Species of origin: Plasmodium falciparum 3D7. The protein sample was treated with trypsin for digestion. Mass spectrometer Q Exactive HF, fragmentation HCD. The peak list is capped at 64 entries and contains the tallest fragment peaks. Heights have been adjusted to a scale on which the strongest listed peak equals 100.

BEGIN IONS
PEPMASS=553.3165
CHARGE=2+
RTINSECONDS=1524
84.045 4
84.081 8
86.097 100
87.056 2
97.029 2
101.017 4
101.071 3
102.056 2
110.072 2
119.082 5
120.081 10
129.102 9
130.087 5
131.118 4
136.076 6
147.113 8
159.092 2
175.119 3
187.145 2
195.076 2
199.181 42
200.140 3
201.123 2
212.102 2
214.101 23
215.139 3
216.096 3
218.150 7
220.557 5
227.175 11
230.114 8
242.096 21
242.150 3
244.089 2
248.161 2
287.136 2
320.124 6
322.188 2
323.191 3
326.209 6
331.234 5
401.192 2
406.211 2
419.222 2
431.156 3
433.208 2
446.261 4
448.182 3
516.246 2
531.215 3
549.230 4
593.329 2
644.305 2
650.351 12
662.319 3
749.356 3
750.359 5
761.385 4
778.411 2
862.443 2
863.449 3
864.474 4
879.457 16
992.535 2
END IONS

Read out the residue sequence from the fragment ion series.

Precursor: m/z 553.3165; charge: 2+; neutral mass: 1104.618 Da.

Series: y; read from: C-terminus; start: water plus a proton (19.018):
y1 147.113: +128.095 = K
y2 218.150: +71.037 = A
y3 331.234: +113.084 = L/I
y4 446.261: +115.027 = D
y5 593.329: +147.068 = F
y6 650.351: +57.022 = G
y7 778.411: +128.060 = Q
y8 879.457: +101.046 = T
y9 992.535: +113.078 = L/I
From the final y ion to the full peptide (MH+): 113.09 = L/I

So the match is IITQGFDIAK, and its mass works out to 1104.618 Da. Telling L from I takes more than these masses.

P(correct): 0.99
Assigned peaks:
* 147.113 = y1
* 218.150 = y2
* 331.234 = y3
* 446.261 = y4
* 593.329 = y5
* 650.351 = y6
* 778.411 = y7
* 879.457 = y8
* 992.535 = y9
* 227.175 = b2
* 129.102 = y1-H2O
* 130.087 = y1-NH3
* 200.140 = y2-H2O
* 201.123 = y2-NH3
* 761.385 = y7-NH3
* 199.181 = a2
* 187.145 = int. IT-CO
* 212.102 = int. TQ-H2O
* 215.139 = int. IT
* 230.114 = int. TQ
* 287.136 = int. TQG
* 320.124 = int. GFD
* 433.208 = int. GFDI
* 448.182 = int. QGFD
* 84.045 = Imm-Q-NH3
* 84.081 = Imm-K-NH3
* 86.097 = Imm-L/I
* 101.071 = Imm-Q
* 120.081 = Imm-F